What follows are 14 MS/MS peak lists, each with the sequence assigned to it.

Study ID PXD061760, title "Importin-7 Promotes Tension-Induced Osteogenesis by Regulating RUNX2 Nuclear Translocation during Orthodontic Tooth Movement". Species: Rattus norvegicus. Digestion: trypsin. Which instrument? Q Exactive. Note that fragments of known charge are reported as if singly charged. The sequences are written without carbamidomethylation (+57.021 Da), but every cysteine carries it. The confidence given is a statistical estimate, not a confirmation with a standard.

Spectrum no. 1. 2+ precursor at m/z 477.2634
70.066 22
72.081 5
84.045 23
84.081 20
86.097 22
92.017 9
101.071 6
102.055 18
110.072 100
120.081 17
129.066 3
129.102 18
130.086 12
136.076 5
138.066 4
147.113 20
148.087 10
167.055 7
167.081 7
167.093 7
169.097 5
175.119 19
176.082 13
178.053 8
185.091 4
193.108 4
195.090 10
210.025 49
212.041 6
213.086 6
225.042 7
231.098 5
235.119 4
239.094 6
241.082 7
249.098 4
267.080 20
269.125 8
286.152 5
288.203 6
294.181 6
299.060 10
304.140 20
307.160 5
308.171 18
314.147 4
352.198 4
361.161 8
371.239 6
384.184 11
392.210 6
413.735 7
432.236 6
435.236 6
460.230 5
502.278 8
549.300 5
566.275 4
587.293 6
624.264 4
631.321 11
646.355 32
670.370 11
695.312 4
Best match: IGHPAPSFK (99%)
Modifications: none | Elemental formula: C45H68N12O11 | Explained intensity: 40% | Neutral mass: 952.512 Da
Fragment ions:
m/z 70.066: Imm-P
m/z 84.081: Imm-K-NH3
m/z 86.097: Imm-L/I
m/z 110.072: Imm-H
m/z 120.081: Imm-F
m/z 129.102: y1-H2O
m/z 130.086: y1-NH3
m/z 147.113: y1
m/z 294.181: y2
m/z 308.171: b3
m/z 392.210: y7^2
m/z 549.300: y5
m/z 646.355: y6

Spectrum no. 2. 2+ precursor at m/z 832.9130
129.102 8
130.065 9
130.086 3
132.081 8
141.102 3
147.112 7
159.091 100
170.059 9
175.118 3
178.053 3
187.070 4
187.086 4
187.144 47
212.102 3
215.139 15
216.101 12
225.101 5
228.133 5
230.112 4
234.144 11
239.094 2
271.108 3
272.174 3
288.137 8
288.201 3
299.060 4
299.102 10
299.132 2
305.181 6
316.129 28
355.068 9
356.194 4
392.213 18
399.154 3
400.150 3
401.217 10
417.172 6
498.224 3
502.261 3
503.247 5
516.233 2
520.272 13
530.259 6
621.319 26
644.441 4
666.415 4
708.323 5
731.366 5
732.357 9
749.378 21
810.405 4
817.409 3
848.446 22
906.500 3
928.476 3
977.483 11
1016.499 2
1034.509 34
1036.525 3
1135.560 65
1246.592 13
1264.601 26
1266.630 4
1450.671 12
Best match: TLWETGEVQTQSASK (99%)
Modifications: none | Elemental formula: C71H113N19O27 | Explained intensity: 79% | Organism: Rattus norvegicus | Neutral mass: 1663.811 Da
Fragment ions:
m/z 129.102: y1-H2O
m/z 130.086: y1-NH3
m/z 147.112: y1
m/z 159.091: Imm-W
m/z 187.070: internal-GE
m/z 187.144: a2
m/z 212.102: internal-QT-H2O
m/z 215.139: b2
m/z 228.133: internal-VQ
m/z 230.112: internal-QT
m/z 234.144: y2
m/z 305.181: y3
m/z 316.129: internal-WE
m/z 392.213: y4
m/z 401.217: b3
m/z 417.172: internal-WET
m/z 502.261: y5-H2O
m/z 503.247: y5-NH3
m/z 520.272: y5
m/z 530.259: b4
m/z 621.319: y6
m/z 731.366: y7-H2O
m/z 732.357: y7-NH3
m/z 749.378: y7
m/z 848.446: y8
m/z 977.483: y9
m/z 1016.499: y10-H2O
m/z 1034.509: y10
m/z 1135.560: y11
m/z 1246.592: y12-H2O
m/z 1264.601: y12
m/z 1450.671: y13

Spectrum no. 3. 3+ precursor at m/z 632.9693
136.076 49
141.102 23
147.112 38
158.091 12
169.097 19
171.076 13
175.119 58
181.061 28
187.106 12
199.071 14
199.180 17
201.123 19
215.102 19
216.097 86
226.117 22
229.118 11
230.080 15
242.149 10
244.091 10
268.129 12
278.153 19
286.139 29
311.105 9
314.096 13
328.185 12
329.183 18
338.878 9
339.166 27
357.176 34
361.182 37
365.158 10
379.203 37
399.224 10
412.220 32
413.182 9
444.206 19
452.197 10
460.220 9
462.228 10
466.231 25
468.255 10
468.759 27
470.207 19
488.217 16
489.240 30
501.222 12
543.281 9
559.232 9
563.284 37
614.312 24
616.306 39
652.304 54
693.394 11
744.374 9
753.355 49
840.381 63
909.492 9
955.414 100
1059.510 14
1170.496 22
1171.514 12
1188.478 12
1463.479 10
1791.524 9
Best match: SQIDVALSQDSTYQGER (99%)
Modifications: none | Elemental formula: C78H125N23O32 | Explained intensity: 55% | Organism: Rattus norvegicus | Neutral mass: 1895.886 Da
Fragment ions:
m/z 136.076: Imm-Y
m/z 158.091: y1-NH3
m/z 175.119: y1
m/z 187.106: internal-DV-CO
m/z 199.071: b2-NH3
m/z 201.123: internal-LS
m/z 215.102: internal-DV
m/z 216.097: b2
m/z 229.118: internal-ID
m/z 242.149: internal-QI
m/z 244.091: internal-QD
m/z 286.139: internal-DVA
m/z 328.185: internal-IDV
m/z 329.183: b3
m/z 357.176: internal-QID
m/z 361.182: y3
m/z 399.224: internal-IDVA
m/z 444.206: b4
m/z 489.240: y4
m/z 543.281: b5
m/z 614.312: b6
m/z 652.304: y5
m/z 753.355: y6
m/z 840.381: y7
m/z 955.414: y8
m/z 1170.496: y10

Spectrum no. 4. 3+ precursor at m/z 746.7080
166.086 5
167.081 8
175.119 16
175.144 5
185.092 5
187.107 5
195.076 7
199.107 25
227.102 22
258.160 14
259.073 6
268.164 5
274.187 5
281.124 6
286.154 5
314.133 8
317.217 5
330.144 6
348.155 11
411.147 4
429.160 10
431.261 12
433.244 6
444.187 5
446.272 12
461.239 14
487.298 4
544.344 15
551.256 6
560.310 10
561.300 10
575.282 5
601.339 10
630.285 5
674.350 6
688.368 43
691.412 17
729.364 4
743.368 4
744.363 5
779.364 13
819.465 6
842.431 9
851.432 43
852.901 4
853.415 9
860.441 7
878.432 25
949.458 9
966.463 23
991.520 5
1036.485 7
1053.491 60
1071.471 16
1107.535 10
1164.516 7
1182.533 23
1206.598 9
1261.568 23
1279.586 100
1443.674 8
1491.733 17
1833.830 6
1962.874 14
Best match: VSVNPSYLVPESDYSNNVVR (99%)
Modifications: none | Elemental formula: C98H152N26O34 | Explained intensity: 63% | Organism: Rattus norvegicus | Neutral mass: 2237.102 Da
Fragment ions:
m/z 167.081: internal-PS-H2O
m/z 175.119: y1
m/z 185.092: internal-PS
m/z 187.107: b2
m/z 199.107: internal-PE-CO
m/z 227.102: internal-PE
m/z 268.164: b3-H2O
m/z 274.187: y2
m/z 314.133: internal-PES
m/z 330.144: internal-PSY-H2O
m/z 348.155: internal-PSY
m/z 429.160: internal-PESD
m/z 461.239: internal-PSYL
m/z 487.298: y4
m/z 560.310: internal-PSYLV
m/z 601.339: y5
m/z 688.368: y6
m/z 729.364: b7-H2O
m/z 842.431: b8-H2O
m/z 851.432: y7
m/z 860.441: b8
m/z 966.463: y8
m/z 1053.491: y9
m/z 1164.516: y10-H2O
m/z 1182.533: y10
m/z 1261.568: y11-H2O
m/z 1279.586: y11
m/z 1491.733: y13

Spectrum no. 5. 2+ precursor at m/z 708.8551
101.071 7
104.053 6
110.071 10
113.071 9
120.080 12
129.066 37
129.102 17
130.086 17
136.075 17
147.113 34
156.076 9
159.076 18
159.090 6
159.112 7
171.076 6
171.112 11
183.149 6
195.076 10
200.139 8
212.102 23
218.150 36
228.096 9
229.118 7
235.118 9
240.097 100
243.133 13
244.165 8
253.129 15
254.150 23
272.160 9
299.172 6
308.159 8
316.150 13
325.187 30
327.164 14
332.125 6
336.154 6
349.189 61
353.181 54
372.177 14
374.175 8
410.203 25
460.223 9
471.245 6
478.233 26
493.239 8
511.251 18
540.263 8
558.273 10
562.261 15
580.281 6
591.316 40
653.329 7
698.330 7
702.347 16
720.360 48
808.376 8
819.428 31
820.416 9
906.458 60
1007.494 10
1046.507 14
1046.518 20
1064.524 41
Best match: (-17.03)-QQLGTSVELEMAK (99%)
Modifications: cyclisation to pyroglutamate on the N-terminus | Elemental formula: C60H101N15O22S | Explained intensity: 76% | Organism: Rattus norvegicus | Neutral mass: 1415.696 Da
Fragment ions:
m/z 101.071: Imm-Q
m/z 104.053: Imm-M
m/z 129.102: y1-H2O
m/z 130.086: y1-NH3
m/z 147.113: y1
m/z 159.076: internal-GT
m/z 171.112: internal-LG
m/z 200.139: y2-H2O
m/z 212.102: a2
m/z 218.150: y2
m/z 229.118: internal-VE
m/z 240.097: b2
m/z 243.133: internal-EL
m/z 254.150: internal-LGT-H2O
m/z 272.160: internal-LGT
m/z 299.172: internal-QLG
m/z 316.150: internal-SVE
m/z 325.187: a3
m/z 332.125: internal-EMA
m/z 336.154: b3-NH3
m/z 349.189: y3
m/z 353.181: b3
m/z 372.177: internal-ELE
m/z 374.175: internal-LEM
m/z 410.203: b4
m/z 460.223: y4-H2O
m/z 471.245: internal-VELE
m/z 478.233: y4
m/z 493.239: b5-H2O
m/z 511.251: b5
m/z 591.316: y5
m/z 702.347: y6-H2O
m/z 720.360: y6
m/z 808.376: b8-H2O
m/z 819.428: y7
m/z 906.458: y8
m/z 1046.518: y10-H2O
m/z 1064.524: y10

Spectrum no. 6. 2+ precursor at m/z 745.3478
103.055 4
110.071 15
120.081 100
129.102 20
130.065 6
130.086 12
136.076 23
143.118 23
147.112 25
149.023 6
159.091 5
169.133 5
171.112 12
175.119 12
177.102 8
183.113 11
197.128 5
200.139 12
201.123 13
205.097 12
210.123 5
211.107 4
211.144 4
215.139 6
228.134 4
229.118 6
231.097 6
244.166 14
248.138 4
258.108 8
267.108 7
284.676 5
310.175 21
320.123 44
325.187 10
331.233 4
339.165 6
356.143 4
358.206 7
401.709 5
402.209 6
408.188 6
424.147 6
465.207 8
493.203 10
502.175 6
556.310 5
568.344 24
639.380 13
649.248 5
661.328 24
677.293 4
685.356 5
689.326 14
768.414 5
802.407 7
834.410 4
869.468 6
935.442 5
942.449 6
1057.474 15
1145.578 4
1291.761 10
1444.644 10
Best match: FGDLDEQEFVYK (99%)
Modifications: none | Elemental formula: C69H96N14O23 | Explained intensity: 42% | Neutral mass: 1488.681 Da
Fragment ions:
m/z 120.081: Imm-F
m/z 129.102: y1-H2O
m/z 130.086: y1-NH3
m/z 136.076: Imm-Y
m/z 147.112: y1
m/z 177.102: a2
m/z 205.097: b2
m/z 310.175: y2
m/z 320.123: b3
m/z 502.175: internal-DEQE
m/z 556.310: y4
m/z 685.356: y5
m/z 942.449: y7
m/z 1057.474: y8

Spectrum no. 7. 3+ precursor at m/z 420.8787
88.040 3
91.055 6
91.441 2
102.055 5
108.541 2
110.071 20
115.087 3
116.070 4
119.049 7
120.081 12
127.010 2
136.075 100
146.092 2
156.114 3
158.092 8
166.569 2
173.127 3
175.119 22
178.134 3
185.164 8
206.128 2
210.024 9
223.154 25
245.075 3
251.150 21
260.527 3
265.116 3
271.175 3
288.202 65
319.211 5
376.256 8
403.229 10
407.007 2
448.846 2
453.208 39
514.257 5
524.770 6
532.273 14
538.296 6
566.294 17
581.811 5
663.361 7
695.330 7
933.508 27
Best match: HISDLYEDLR (99%)
Modifications: none | Elemental formula: C55H85N15O19 | Explained intensity: 73% | Neutral mass: 1259.614 Da
Fragment ions:
m/z 88.040: Imm-D
m/z 102.055: Imm-E
m/z 110.071: Imm-H
m/z 136.075: Imm-Y
m/z 158.092: y1-NH3
m/z 175.119: y1
m/z 223.154: a2
m/z 245.075: internal-ED
m/z 251.150: b2
m/z 271.175: y2-NH3
m/z 288.202: y2
m/z 403.229: y3
m/z 453.208: b4
m/z 514.257: y4-H2O
m/z 532.273: y4
m/z 538.296: a5
m/z 566.294: b5
m/z 695.330: y5

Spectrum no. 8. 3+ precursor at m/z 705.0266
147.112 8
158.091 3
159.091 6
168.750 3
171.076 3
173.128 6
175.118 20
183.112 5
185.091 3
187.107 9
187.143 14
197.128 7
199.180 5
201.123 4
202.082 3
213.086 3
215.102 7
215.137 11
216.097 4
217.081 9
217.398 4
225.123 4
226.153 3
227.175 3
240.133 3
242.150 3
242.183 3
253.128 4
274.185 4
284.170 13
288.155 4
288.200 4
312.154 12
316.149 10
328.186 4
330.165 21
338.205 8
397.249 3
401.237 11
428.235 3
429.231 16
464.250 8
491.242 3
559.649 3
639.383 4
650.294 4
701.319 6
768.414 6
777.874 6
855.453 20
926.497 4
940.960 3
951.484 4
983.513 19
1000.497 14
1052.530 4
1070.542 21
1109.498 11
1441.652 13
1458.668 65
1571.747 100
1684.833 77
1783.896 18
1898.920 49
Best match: ITDVIIGFQACCRGYLAR (90%)
Modifications: only the fixed ones | Elemental formula: C92H149N27O26S2 | Explained intensity: 69% | Organism: Rattus norvegicus | Neutral mass: 2112.058 Da
Fragment ions:
m/z 158.091: y1-NH3
m/z 175.118: y1
m/z 187.107: internal-DV-CO
m/z 187.143: a2
m/z 197.128: b2-H2O
m/z 199.180: internal-II-CO
m/z 215.102: internal-DV
m/z 215.137: b2
m/z 217.081: internal-TD
m/z 227.175: internal-II
m/z 312.154: b3-H2O
m/z 316.149: internal-TDV
m/z 328.186: internal-DVI
m/z 330.165: b3
m/z 401.237: a4
m/z 429.231: b4
m/z 701.319: y11^2
m/z 940.960: y16-H2O^2
m/z 1000.497: y17^2
m/z 1109.498: y9-NH3
m/z 1458.668: y12
m/z 1571.747: y13
m/z 1684.833: y14
m/z 1783.896: y15
m/z 1898.920: y16

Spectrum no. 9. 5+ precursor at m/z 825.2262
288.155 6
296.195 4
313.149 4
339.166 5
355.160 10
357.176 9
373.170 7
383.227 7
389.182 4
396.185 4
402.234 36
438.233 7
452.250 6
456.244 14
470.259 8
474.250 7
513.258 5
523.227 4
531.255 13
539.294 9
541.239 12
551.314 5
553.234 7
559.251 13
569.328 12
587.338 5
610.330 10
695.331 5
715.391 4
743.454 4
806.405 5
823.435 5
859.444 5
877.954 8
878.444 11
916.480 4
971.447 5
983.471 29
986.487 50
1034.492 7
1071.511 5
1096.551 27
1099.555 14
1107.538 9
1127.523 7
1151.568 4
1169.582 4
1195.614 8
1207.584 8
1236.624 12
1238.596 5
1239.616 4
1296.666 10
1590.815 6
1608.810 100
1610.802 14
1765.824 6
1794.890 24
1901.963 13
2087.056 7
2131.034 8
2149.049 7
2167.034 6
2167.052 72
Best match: TVSSVLQSGFYSLSSLVTVPSSTWPSQTVICNVAHPASK (90%)
Modifications: only the fixed ones | Elemental formula: C183H289N47O59S | Explained intensity: 59% | Neutral mass: 4121.095 Da
Fragment ions:
m/z 288.155: b3
m/z 313.149: internal-PSQ
m/z 357.176: b4-H2O
m/z 373.170: internal-PSST
m/z 402.234: y4
m/z 456.244: b5-H2O
m/z 474.250: b5
m/z 539.294: y5
m/z 559.251: internal-PSSTW
m/z 569.328: b6-H2O
m/z 587.338: b6
m/z 610.330: y6
m/z 715.391: b7
m/z 806.405: y8-NH3
m/z 823.435: y8
m/z 859.444: b9
m/z 983.471: y9
m/z 1096.551: y10
m/z 1151.568: b11-H2O
m/z 1169.582: b11
m/z 1195.614: y11
m/z 1238.596: b12-H2O
m/z 1296.666: y12
m/z 1590.815: y15-H2O
m/z 1608.810: y15
m/z 1794.890: y16
m/z 2149.049: y20-H2O
m/z 2167.052: y20

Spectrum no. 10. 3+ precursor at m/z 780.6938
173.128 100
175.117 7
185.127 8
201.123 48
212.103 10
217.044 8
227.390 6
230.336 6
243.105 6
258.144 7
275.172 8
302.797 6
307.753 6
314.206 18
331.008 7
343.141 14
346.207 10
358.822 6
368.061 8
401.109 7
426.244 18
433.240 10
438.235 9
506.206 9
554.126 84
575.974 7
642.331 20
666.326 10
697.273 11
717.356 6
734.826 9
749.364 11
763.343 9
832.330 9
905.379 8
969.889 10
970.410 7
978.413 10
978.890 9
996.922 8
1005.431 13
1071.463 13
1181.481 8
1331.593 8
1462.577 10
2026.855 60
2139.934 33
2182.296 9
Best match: TVIAQECAHQNESNTSHSAQK (90%)
Modifications: only the fixed ones | Elemental formula: C93H150N32O37S | Explained intensity: 48% | Neutral mass: 2339.060 Da
Fragment ions:
m/z 173.128: a2
m/z 185.127: internal-IA
m/z 201.123: b2
m/z 258.144: y2-NH3
m/z 275.172: y2
m/z 314.206: b3
m/z 346.207: y3
m/z 433.240: y4
m/z 734.826: b13^2
m/z 905.379: y16-H2O^2
m/z 978.413: y17^2
m/z 1071.463: y10-NH3
m/z 2026.855: y18
m/z 2139.934: y19

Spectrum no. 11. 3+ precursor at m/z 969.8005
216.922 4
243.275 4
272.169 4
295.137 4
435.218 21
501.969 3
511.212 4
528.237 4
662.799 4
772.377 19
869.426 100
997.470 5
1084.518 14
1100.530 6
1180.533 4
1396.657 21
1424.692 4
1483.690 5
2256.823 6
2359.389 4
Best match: AKDQPDGTSLSPVQSPSQSQPPAACTPR (90%)
Modifications: only the fixed ones | Elemental formula: C120H195N37O45S | Explained intensity: 86% | Organism: Rattus norvegicus | Neutral mass: 2906.380 Da
Fragment ions:
m/z 272.169: y2
m/z 435.218: y8^2
m/z 528.237: internal-PSQSQ
m/z 772.377: y7
m/z 869.426: y8
m/z 997.470: y9
m/z 1084.518: y10
m/z 1100.530: b11
m/z 1180.533: b12-NH3
m/z 1396.657: y13
m/z 1424.692: b14
m/z 1483.690: y14

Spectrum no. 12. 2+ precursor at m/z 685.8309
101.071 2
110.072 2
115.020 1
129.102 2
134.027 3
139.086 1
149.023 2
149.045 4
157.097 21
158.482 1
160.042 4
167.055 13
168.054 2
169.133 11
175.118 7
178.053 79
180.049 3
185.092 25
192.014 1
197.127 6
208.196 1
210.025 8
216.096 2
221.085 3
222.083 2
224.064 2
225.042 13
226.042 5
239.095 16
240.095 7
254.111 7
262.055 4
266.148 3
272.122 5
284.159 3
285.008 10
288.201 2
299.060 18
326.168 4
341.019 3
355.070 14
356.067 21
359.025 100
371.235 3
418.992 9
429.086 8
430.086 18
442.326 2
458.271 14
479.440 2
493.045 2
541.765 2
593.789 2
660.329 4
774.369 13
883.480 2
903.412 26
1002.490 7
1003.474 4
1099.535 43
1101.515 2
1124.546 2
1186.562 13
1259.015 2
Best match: SPSPVENSDSPVR (99%)
Modifications: none | Elemental formula: C56H91N17O23 | Explained intensity: 32% | Neutral mass: 1369.647 Da
Fragment ions:
m/z 157.097: a2
m/z 175.118: y1
m/z 185.092: b2
m/z 254.111: b3-H2O
m/z 266.148: internal-SPV-H2O
m/z 272.122: b3
m/z 284.159: internal-SPV
m/z 326.168: internal-PVE
m/z 371.235: y3
m/z 458.271: y4
m/z 541.765: y10-NH3^2
m/z 593.789: y11^2
m/z 660.329: y6
m/z 774.369: y7
m/z 903.412: y8
m/z 1002.490: y9
m/z 1099.535: y10
m/z 1186.562: y11

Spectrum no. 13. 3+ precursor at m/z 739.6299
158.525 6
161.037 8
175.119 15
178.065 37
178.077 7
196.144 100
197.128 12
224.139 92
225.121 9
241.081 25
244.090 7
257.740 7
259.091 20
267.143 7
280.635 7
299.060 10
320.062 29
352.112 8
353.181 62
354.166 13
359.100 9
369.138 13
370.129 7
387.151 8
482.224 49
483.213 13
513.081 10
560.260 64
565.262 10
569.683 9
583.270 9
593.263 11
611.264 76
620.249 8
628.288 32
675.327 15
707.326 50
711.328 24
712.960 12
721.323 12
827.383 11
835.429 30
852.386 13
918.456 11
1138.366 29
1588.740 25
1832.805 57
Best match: CCEDGMRDNPM(+15.99)KFPCQR (90%)
Modifications: oxidation on M11 | Elemental formula: C86H137N29O30S5 | Explained intensity: 29% | Organism: Bos taurus | Neutral mass: 2215.868 Da
Fragment ions:
m/z 175.119: y1
m/z 280.635: y4^2
m/z 354.166: y5^2
m/z 483.213: y7-NH3^2
m/z 560.260: y4
m/z 569.683: b9^2
m/z 707.326: y5
m/z 835.429: y6
m/z 918.456: y7-CH4SO
m/z 1138.366: b9
m/z 1588.740: y13-CH4SO
m/z 1832.805: y15-CH4SO

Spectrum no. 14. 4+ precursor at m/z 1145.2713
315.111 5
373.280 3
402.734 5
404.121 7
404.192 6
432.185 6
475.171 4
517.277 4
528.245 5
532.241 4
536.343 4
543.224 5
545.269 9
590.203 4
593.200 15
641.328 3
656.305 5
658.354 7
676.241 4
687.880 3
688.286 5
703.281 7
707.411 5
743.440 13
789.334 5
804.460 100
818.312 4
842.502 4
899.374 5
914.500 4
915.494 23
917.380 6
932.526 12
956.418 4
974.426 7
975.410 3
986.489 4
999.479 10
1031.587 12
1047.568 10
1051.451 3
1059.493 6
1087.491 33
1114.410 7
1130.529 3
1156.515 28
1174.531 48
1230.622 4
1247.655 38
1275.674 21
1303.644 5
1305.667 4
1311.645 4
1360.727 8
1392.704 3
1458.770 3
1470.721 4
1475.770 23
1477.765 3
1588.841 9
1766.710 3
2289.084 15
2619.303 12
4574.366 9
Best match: FACTAHTQGLSPGCYDTYAADIDCQWIDITDVQPGNYILK (90%)
Modifications: only the fixed ones | Elemental formula: C201H297N51O66S3 | Explained intensity: 71% | Organism: Rattus norvegicus | Neutral mass: 4577.056 Da
Fragment ions:
m/z 315.111: internal-PGC
m/z 373.280: y3
m/z 402.734: y7^2
m/z 404.121: internal-DCQ
m/z 432.185: internal-PGNY
m/z 475.171: internal-CQW
m/z 536.343: y4
m/z 545.269: internal-PGNYI
m/z 590.203: internal-DCQW
m/z 593.200: internal-PGCYD
m/z 656.305: b13-NH3^2
m/z 658.354: internal-PGNYIL
m/z 688.286: b6
m/z 707.411: y6
m/z 789.334: b7
m/z 804.460: y7
m/z 899.374: b8-H2O
m/z 915.494: y8-NH3
m/z 917.380: b8
m/z 932.526: y8
m/z 956.418: b9-H2O
m/z 974.426: b9
m/z 1031.587: y9
m/z 1051.451: b19^2
m/z 1087.491: b10
m/z 1156.515: b11-H2O
m/z 1174.531: b11
m/z 1230.622: y11-NH3
m/z 1247.655: y11
m/z 1360.727: y12
m/z 1458.770: y13-NH3
m/z 1475.770: y13
m/z 1588.841: y14
m/z 1766.710: b16